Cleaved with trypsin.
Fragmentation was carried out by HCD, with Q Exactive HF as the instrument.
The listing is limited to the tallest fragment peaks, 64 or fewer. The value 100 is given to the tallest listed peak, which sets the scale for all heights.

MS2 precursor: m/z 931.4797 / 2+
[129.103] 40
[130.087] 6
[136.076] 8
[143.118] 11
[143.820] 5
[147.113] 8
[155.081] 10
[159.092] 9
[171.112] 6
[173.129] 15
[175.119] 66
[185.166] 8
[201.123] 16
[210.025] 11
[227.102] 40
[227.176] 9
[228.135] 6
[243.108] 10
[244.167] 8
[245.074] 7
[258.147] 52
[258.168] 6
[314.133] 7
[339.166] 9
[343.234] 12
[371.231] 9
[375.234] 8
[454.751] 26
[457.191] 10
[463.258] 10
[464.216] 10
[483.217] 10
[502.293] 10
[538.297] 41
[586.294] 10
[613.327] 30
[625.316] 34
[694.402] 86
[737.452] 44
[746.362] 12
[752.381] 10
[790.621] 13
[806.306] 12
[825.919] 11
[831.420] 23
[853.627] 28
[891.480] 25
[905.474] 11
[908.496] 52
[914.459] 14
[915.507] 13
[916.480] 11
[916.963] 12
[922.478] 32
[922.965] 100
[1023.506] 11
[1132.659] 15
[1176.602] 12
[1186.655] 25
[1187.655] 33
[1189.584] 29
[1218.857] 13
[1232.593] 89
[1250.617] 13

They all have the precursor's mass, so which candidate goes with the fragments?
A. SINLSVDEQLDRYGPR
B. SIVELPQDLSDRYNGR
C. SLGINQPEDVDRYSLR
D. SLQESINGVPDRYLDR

C
Matching the b and y ions to the spectrum gives 3 for A, 3 for B, 13 for C and 3 for D.

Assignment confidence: very strong
What each peak is: parent-NH3²⁺ at 922.97, y10-NH3 at 1232.59, y5 at 694.40, y1 at 175.12, b3 at 258.15, y7 at 908.50, y4 at 538.30, int(PE) at 227.10, y10²⁺ at 625.32, parent-H2O²⁺ at 922.48, b6 at 613.33, y7-NH3 at 891.48, y14²⁺ at 831.42, b2 at 201.12, a2 at 173.13, y12²⁺ at 746.36, a4 at 343.23, y8 at 1023.51, int(LG-CO) at 143.12, int(NQ) at 243.11, b4 at 371.23, immonium Y at 136.08, y3 at 375.23, int(IN) at 228.14, int(LG) at 171.11